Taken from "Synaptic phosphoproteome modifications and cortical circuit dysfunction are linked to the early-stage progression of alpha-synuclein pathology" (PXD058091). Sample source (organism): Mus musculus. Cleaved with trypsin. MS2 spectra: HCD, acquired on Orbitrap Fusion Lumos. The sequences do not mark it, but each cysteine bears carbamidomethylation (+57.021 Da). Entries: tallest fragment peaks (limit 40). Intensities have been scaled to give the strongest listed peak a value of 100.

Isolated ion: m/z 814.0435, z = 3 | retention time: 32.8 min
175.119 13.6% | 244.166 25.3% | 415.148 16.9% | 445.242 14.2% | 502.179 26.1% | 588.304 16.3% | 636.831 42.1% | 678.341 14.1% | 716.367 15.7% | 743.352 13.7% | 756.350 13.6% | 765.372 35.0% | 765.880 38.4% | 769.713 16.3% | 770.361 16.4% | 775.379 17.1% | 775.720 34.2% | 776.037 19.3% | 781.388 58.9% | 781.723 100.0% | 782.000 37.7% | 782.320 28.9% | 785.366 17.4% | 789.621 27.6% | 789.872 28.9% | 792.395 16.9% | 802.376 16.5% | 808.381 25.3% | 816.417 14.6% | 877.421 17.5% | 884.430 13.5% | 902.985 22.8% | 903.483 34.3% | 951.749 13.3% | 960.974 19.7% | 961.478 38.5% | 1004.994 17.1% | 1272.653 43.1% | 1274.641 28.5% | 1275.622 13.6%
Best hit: [Acetyl]-SSDTSPAVVTT[Phospho]PPPPSMPHKER, likely; alternatively [Acetyl]-SSDTS[Phospho]PAVVTTPPPPSMPHKER, long shot
The peaks do not settle the modification site.
Observed mass: 2439.109 Da
Assigned peaks under the best match:
175.119 13.6% [y1] | 244.166 25.3% [unassigned] | 415.148 16.9% [b4-H2O] | 445.242 14.2% [unassigned] | 502.179 26.1% [b5-H2O] | 588.304 16.3% [y10^2] | 636.831 42.1% [y11^2] | 678.341 14.1% [int. PSMPHK] | 716.367 15.7% [unassigned] | 743.352 13.7% [unassigned] | 756.350 13.6% [unassigned] | 765.372 35.0% [unassigned] | 765.880 38.4% [unassigned] | 769.713 16.3% [unassigned] | 770.361 16.4% [unassigned] | 775.379 17.1% [unassigned] | 775.720 34.2% [unassigned] | 776.037 19.3% [unassigned] | 781.388 58.9% [precursor-H3PO4^3] | 781.723 100.0% [precursor-H3PO4^3+i] | 782.000 37.7% [unassigned] | 782.320 28.9% [unassigned] | 785.366 17.4% [unassigned] | 789.621 27.6% [unassigned] | 789.872 28.9% [unassigned] | 792.395 16.9% [unassigned] | 802.376 16.5% [unassigned] | 808.381 25.3% [unassigned] | 816.417 14.6% [unassigned] | 877.421 17.5% [unassigned] | 884.430 13.5% [unassigned] | 902.985 22.8% [unassigned] | 903.483 34.3% [unassigned] | 951.749 13.3% [unassigned] | 960.974 19.7% [y17^2] | 961.478 38.5% [y17^2+i] | 1004.994 17.1% [unassigned] | 1272.653 43.1% [y11] | 1274.641 28.5% [unassigned] | 1275.622 13.6% [unassigned]